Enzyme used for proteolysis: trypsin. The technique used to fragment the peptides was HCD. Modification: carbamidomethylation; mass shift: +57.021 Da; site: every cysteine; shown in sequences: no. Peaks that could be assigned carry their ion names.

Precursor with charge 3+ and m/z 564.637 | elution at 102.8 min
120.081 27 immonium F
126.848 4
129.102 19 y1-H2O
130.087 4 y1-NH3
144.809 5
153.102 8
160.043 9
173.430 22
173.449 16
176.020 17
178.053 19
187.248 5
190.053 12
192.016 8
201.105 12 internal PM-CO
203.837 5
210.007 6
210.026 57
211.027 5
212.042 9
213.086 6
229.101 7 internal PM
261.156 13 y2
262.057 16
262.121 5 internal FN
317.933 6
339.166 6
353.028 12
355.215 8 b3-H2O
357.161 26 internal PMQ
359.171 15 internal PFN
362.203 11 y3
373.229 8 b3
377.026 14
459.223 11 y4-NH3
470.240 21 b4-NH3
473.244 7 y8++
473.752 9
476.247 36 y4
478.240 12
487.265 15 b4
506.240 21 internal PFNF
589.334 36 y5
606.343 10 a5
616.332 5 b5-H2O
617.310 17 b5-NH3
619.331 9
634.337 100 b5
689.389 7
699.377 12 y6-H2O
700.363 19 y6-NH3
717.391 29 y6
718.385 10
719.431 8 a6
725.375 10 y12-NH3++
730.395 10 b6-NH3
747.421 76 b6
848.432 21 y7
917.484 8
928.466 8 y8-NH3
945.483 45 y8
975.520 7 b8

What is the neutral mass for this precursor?
1690.889 Da, where the mass equals 3 times (m/z − 1.00728).

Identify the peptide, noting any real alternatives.
KPFNFLPMQINTNK
Estimated confidence: very high
Also possible: none

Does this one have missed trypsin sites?
None present.

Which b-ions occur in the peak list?
b3, b4, b5, b6 and b8.

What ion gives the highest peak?
m/z 634.337 is labelled b5, which refers to the first 5 residues (KPFNF), charge 1+.